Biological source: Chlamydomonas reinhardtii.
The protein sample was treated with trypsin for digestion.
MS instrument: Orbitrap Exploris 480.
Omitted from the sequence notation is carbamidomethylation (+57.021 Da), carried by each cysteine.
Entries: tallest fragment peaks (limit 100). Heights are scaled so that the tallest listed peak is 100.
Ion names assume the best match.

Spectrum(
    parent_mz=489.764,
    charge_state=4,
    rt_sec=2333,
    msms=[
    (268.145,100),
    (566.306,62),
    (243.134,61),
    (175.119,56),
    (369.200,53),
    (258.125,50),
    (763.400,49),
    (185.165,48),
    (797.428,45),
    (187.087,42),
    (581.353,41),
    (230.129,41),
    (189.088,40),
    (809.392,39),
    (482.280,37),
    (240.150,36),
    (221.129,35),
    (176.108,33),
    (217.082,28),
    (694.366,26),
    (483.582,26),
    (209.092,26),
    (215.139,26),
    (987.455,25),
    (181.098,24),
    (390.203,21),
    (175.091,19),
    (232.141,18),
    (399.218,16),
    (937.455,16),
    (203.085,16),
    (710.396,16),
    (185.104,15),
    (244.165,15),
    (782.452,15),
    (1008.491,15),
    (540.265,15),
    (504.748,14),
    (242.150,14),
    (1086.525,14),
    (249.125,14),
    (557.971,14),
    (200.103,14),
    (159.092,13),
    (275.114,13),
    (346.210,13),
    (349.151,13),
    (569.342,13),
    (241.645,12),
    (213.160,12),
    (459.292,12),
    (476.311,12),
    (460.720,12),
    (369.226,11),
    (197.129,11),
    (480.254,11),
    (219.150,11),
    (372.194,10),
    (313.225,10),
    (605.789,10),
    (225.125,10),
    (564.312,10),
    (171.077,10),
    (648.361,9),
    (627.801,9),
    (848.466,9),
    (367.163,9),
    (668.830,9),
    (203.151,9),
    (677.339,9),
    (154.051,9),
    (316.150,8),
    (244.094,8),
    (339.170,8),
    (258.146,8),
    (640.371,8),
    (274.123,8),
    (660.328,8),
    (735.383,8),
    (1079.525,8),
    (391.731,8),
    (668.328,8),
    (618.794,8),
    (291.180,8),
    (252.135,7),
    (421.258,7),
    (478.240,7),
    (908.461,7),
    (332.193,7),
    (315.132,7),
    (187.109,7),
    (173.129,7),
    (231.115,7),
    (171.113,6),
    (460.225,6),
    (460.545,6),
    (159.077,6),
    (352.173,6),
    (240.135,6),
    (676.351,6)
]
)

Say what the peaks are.
mz,ion
175.12,y_1+
185.10,y_3++
209.09,b_2-H2O+
232.14,y_2+
241.65,y_4++
291.18,y_5++
316.15,int(SEV)
352.17,y_3-NH3+
367.16,b_4-H2O+
369.20,y_3+
391.73,b_7++
399.22,y_7++
482.28,y_4+
581.35,y_5+
710.40,y_6+
782.45,b_7+
797.43,y_7+
908.46,y_8-H2O+

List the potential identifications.
#1 EPASLKRFTESEVIHGR - near certain